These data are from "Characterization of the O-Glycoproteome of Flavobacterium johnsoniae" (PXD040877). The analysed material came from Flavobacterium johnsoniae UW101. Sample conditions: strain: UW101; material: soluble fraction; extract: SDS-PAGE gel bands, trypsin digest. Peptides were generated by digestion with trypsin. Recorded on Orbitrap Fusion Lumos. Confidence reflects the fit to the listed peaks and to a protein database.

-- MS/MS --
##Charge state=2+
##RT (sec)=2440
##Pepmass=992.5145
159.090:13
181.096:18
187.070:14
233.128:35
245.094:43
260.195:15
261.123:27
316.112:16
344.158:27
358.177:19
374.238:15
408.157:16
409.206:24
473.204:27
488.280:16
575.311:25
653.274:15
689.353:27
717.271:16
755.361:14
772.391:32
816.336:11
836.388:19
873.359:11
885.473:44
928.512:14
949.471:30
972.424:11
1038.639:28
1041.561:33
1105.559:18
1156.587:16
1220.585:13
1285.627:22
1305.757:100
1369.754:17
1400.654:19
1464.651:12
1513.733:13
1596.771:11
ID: not identified